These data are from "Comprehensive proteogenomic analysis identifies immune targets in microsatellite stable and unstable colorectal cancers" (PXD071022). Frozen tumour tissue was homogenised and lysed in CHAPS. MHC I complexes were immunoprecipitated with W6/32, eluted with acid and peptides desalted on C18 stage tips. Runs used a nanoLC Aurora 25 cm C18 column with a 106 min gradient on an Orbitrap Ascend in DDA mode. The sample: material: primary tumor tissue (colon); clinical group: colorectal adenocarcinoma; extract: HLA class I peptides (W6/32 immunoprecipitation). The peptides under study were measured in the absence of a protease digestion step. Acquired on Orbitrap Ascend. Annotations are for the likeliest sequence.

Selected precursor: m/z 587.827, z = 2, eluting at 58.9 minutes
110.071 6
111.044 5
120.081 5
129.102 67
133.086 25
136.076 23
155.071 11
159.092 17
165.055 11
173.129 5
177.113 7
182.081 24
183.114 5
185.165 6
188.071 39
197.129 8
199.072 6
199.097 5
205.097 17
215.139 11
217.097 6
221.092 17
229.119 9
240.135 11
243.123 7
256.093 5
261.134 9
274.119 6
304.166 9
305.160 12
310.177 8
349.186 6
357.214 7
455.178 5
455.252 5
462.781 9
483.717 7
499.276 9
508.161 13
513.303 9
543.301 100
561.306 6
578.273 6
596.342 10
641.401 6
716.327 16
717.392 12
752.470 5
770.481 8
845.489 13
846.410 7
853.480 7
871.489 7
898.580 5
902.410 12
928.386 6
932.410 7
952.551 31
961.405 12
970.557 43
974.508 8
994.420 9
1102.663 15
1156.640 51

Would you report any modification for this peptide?
No, none to report.

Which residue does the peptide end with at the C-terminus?
It is tryptophan (W).

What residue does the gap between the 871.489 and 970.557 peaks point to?
The observed gap, 99.068, agrees with the residue mass of valine (V), 99.068.

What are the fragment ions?
| m/z | ion |
|---|---|
| 205.097 | y1+ +W |
| 304.166 | y2+ +V |
| 561.306 | y4+ +KE |
| 717.392 | y6+ +GV |
| 845.489 | y7+ +K |
| 871.489 | b8+ |
| 970.557 | b9+ +V |
| 199.072 | b2-H2O+ |
| 596.342 | b6-H2O+ |
| 853.480 | b8-H2O+ |
| 952.551 | b9-H2O+ |
| 357.214 | internal VKE |
| 159.092 | immonium W |

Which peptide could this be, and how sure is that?
ESIKGVKEVW [0.99]

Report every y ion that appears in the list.
y1, y2, y4, y6 and y7.

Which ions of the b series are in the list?
b8 and b9.